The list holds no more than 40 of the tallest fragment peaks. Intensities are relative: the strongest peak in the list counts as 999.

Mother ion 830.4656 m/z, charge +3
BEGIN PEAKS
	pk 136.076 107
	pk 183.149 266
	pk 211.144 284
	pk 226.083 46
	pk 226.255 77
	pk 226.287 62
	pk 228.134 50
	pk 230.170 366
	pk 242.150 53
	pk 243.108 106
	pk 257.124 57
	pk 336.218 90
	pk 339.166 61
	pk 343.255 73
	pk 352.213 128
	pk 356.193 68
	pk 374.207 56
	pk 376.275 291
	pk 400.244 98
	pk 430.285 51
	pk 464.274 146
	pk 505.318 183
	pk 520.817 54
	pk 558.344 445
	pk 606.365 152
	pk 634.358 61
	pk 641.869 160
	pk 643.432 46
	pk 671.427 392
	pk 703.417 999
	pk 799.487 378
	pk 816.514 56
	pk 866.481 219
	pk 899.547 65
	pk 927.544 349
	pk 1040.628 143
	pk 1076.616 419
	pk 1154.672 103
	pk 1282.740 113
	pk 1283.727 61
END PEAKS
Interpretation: (tmt)-ISQIQQLNQMPLYPTEK(tmt)
Probability correct: 99%
Error: -0.6 ppm | Share of listed intensity explained: 86% | Cleavages seen: 15 of 16 | Source protein: RNA helicase aquarius (AQR, O60306) | Taxon: Homo sapiens | Order taken from the database: P11-L12
Fragment ions: y(1) at 376.275 | y(2) at 505.318 | y(3) at 606.365 | y(4) at 703.417 | y(4)^2+ at 352.213 | y(5) at 866.481 | y(7) at 1076.616 | b(1) at 343.255 | b(2) at 430.285 | b(3) at 558.344 | b(4) at 671.427 | b(5) at 799.487 | b(6) at 927.544 | b(7) at 1040.628 | b(8) at 1154.672 | b(9) at 1282.740 | a(4) at 643.432 | a(6) at 899.547 | internal PL-28 at 183.149 | internal PL at 211.144 | internal LN at 228.134 | internal QI at 242.150 | internal NQ at 243.108 | internal QQ at 257.124 | internal QLN at 356.193 | internal PLY at 374.207 | imm. Y at 136.076 | intact tag at 230.170

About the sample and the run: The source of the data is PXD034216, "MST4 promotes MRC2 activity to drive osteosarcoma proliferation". Sample organism: Homo sapiens. The sample: strain: SaOS-2; material: osteosarcoma cells; tmt mix: MST4 overexpression and empty vector control, three replicates each. Enzyme used for proteolysis: trypsin. Instrument used: Orbitrap Fusion. Fragmentation used: HCD.